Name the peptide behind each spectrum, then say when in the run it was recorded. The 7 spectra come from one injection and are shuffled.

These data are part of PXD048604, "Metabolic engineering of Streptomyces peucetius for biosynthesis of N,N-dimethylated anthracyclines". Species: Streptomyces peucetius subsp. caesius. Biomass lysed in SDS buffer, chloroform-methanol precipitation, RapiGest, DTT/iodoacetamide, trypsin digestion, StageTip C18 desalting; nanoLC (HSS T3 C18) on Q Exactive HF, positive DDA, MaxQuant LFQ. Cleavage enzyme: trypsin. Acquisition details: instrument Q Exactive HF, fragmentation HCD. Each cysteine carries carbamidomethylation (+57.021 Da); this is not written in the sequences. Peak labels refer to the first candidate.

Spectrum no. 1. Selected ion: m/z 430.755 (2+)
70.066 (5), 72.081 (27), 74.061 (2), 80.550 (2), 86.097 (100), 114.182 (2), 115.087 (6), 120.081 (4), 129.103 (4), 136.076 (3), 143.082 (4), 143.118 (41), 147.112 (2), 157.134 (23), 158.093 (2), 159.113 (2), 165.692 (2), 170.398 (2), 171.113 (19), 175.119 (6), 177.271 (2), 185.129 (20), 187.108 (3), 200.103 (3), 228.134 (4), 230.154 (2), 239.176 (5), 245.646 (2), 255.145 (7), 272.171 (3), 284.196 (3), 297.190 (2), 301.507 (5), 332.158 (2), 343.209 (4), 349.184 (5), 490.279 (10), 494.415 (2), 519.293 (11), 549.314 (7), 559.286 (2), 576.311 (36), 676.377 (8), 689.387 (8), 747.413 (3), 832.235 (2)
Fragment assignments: 70.066 imm. P, 72.081 imm. V, 86.097 imm. L/I, 120.081 imm. F, 143.118 AV-CO internal, 157.134 a2, 158.093 y1-NH3, 159.113 VS-CO internal, 171.113 AV internal, 175.119 y1, 185.129 b2, 187.108 VS internal, 255.145 y2-NH3, 272.171 y2, 284.196 b3, 343.209 y3, 490.279 y4, 676.377 y6, 747.413 y7
Proposed peptides:
  LAVSFAPR | almost certain, 99%
tR = 39.0 min

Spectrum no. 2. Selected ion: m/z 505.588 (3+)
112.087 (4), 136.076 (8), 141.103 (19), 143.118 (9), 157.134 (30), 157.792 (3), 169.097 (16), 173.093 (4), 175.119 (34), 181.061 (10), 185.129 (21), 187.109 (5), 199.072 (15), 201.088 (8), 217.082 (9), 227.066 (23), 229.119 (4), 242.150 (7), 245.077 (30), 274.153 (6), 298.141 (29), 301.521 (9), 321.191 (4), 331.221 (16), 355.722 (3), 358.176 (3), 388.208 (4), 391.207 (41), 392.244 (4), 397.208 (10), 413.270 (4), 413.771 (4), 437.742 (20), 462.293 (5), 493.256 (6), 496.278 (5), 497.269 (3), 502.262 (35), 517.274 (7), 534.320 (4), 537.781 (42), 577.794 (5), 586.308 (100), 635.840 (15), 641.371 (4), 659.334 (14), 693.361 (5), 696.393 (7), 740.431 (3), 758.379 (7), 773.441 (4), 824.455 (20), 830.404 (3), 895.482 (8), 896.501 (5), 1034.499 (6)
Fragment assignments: 112.087 imm. R-NH3, 141.103 PA-CO internal, 169.097 PA internal, 173.093 AE-CO internal, 175.119 y1, 201.088 AE internal, 217.082 a2, 227.066 b2-H2O, 229.119 EV internal, 245.077 b2, 274.153 y4++, 298.141 PAE internal, 331.221 y2, 388.208 y6++, 391.207 y10+++, 397.208 VPAE internal, 437.742 y7++, 493.256 y8-H2O++, 496.278 PAEVV internal, 502.262 y8++, 537.781 y9++, 577.794 y10-NH3++, 586.308 y10++, 635.840 y11++, 693.361 y12++, 758.379 y6-NH3
Proposed peptides:
  EDVPAEVVESERR | almost certain, 99%
tR = 31.1 min

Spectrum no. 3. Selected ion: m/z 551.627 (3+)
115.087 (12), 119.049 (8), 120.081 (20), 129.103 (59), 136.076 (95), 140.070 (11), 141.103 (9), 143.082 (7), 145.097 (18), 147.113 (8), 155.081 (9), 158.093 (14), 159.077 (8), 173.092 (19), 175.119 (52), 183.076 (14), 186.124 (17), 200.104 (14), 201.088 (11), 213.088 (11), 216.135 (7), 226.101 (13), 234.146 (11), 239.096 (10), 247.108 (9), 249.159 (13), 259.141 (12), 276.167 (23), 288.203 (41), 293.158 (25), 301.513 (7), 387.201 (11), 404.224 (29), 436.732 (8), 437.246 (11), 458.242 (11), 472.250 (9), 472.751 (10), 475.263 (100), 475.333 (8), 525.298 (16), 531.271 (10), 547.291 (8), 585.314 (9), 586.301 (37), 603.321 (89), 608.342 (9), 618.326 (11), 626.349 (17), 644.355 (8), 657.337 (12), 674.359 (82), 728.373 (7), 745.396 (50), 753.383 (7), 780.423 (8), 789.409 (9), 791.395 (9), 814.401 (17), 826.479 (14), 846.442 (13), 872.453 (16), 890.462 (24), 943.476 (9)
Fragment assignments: 115.087 AA-CO internal, 136.076 imm. Y, 143.082 AA internal, 145.097 AT-CO internal, 155.081 AT-H2O internal, 158.093 y1-NH3, 173.092 AT internal, 175.119 y1, 200.104 AQ internal, 213.088 b2-H2O, 259.141 y2-NH3, 276.167 y2, 293.158 y5-H2O++, 387.201 y3-NH3, 404.224 y3, 475.263 y4, 525.298 b5-H2O, 585.314 y5-H2O, 586.301 y5-NH3, 603.321 y5, 626.349 b6-H2O, 657.337 y6-NH3, 674.359 y6, 728.373 y7-NH3, 745.396 y7, 789.409 b7-H2O, 846.442 y8, 890.462 b8-H2O
Proposed peptides:
  ETIKATYTAAQAQTR | almost certain, 99%
tR = 25.1 min

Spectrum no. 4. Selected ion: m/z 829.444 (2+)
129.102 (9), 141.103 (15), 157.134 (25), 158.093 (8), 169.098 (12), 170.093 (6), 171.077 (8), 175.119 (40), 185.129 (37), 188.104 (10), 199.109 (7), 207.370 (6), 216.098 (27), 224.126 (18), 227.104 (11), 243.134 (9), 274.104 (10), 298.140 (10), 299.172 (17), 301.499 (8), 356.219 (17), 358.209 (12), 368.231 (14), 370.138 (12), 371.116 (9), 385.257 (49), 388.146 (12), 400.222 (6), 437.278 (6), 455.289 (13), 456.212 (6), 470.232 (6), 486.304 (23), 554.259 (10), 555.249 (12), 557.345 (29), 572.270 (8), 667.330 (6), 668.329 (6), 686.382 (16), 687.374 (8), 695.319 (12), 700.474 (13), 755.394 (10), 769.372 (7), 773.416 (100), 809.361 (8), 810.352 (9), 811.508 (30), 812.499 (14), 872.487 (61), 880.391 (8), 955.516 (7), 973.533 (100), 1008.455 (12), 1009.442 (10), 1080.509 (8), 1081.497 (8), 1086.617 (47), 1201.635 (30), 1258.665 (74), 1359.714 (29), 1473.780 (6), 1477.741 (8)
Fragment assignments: 157.134 a2, 158.093 y1-NH3, 175.119 y1, 185.129 b2, 188.104 NT-CO internal, 199.109 TP internal, 216.098 NT internal, 274.104 TGD internal, 299.172 b3, 368.231 y3-NH3, 385.257 y3, 388.146 NTGD internal, 400.222 b4, 486.304 y4, 554.259 b6-H2O, 557.345 y5, 572.270 b6, 668.329 b7-NH3, 686.382 y6, 769.372 b8-NH3, 773.416 y7, 872.487 y8, 955.516 y9-H2O, 973.533 y9, 1086.617 y10, 1201.635 y11, 1258.665 y12, 1359.714 y13
Proposed peptides:
  LANTGDLTVSEATPLR | almost certain, 99%
Probable co-eluting peptide: APEFTEAAGHGLNLAQANCSVSSR, charge 3, m/z 829.73; its peaks: 169.098 b2, 298.140 b3, 695.319 y6, 809.361 y7, 880.391 y8, 1008.455 y9
tR = 41.9 min

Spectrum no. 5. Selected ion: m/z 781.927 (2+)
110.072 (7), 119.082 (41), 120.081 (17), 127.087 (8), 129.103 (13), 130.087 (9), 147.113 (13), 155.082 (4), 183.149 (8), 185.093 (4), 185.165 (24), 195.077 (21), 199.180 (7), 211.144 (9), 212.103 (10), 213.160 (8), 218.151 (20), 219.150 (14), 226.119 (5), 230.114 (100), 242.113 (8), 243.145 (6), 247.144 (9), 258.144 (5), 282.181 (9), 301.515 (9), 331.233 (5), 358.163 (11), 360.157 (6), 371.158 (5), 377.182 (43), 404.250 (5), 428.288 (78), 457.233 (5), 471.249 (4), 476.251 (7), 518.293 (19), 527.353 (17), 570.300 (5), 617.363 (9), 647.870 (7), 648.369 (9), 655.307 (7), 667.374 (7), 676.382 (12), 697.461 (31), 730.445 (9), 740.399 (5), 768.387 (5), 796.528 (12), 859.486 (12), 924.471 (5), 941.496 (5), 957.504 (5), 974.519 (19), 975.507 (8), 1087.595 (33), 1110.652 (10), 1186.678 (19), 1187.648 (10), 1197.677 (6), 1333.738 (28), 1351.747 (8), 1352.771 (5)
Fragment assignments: 120.081 imm. F, 129.103 y1-H2O, 130.087 y1-NH3, 147.113 y1, 212.103 b2-H2O, 219.150 FV-CO internal, 230.114 b2, 243.145 NK internal, 247.144 FV internal, 258.144 y2-H2O, 358.163 LDE internal, 360.157 b3-NH3, 377.182 b3, 404.250 y3, 457.233 VLDE internal, 471.249 LDEL internal, 476.251 b4, 518.293 y4, 617.363 y5, 667.374 y11++, 730.445 y6, 859.486 y7, 974.519 y8, 1087.595 y9, 1186.678 y10, 1333.738 y11
Proposed peptides:
  TQFVLDELVNKEK | almost certain, 99%
Probable co-eluting peptide: LVGPSGEQVGIVPLAK, charge 2, m/z 782.46; its peaks: 213.160 b2, 218.151 y2, 331.233 y3, 428.288 y4, 527.353 y5, 697.461 y7, 768.387 b8, 796.528 y8, 1110.652 y11, 1197.677 y12
tR = 49.0 min

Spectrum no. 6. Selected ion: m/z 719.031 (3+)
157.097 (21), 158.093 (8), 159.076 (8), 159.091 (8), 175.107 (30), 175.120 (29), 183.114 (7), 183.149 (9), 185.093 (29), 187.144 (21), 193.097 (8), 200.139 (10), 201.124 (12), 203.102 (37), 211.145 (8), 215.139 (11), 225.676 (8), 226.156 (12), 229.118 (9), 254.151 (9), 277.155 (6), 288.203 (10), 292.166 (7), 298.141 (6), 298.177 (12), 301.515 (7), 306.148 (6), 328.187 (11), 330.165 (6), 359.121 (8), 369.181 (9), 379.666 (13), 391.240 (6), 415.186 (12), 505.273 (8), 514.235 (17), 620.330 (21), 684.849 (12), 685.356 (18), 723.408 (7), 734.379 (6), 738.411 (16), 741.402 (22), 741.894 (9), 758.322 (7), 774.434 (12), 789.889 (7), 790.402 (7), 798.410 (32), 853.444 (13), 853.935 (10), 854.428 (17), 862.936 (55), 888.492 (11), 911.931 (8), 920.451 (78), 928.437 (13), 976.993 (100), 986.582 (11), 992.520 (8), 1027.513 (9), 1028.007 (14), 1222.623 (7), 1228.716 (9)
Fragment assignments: 158.093 y1-NH3, 175.107 a2, 175.120 y1, 183.114 TV-H2O internal, 185.093 b2-H2O, 187.144 TL-CO internal, 201.124 TV internal, 203.102 b2, 215.139 TL internal, 229.118 LD internal, 277.155 YL internal, 288.203 y2, 298.177 b3-H2O, 330.165 TLD internal, 359.121 DEN internal, 505.273 y8++, 620.330 y10++, 684.849 y11++, 685.356 y11++ iso1, 738.411 y6, 741.402 y12++, 789.889 y13-NH3++, 798.410 y13++, 853.444 y7, 853.935 y14-H2O++, 854.428 y14-NH3++, 862.936 y14++, 911.931 y15-NH3++, 920.451 y15++, 976.993 y16++, 992.520 y8-NH3, 1027.513 y17++, 1028.007 y17++ iso1, 1222.623 y10-NH3
Proposed peptides:
  TTLDENLEMVRDTVSYLR | almost certain, 99%
tR = 62.7 min

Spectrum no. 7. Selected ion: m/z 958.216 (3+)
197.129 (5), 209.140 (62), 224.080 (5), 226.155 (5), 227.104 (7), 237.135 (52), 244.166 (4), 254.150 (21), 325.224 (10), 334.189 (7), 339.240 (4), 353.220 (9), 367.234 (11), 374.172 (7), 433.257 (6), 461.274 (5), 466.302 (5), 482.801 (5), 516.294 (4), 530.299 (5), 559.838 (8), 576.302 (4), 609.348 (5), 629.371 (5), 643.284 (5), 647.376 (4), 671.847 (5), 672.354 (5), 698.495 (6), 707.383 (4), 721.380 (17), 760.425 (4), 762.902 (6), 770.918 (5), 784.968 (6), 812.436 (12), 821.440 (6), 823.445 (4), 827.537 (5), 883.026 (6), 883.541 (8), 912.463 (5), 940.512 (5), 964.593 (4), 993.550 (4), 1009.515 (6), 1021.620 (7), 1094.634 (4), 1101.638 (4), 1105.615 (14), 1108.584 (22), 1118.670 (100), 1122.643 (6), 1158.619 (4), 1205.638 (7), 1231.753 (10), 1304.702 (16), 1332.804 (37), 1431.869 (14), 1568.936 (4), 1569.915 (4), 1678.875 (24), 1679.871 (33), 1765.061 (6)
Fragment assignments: 197.129 b2, 209.140 VH-CO internal, 226.155 a3, 237.135 VH internal, 254.150 b3, 325.224 a4, 334.189 PVH internal, 353.220 b4, 367.234 PGVL internal, 433.257 PVHV internal, 466.302 b5, 482.801 y8++, 530.299 PGVLY internal, 559.838 y10++, 629.371 b6, 698.495 y6, 721.380 b14++, 770.918 b15++, 784.968 y14++, 812.436 b16-H2O++, 821.440 b16++, 823.445 b8, 827.537 y7, 883.026 y16++, 964.593 y8, 993.550 b10, 1021.620 y9, 1101.638 y10-NH3, 1108.584 b11, 1118.670 y10, 1122.643 y21++, 1205.638 b12, 1231.753 y11, 1304.702 b13, 1332.804 y12, 1431.869 y13, 1568.936 y14, 1765.061 y16
Proposed peptides:
  VPGVLYGHGIDPVHVTLPGHELLLALR | almost certain, 99%
tR = 63.1 min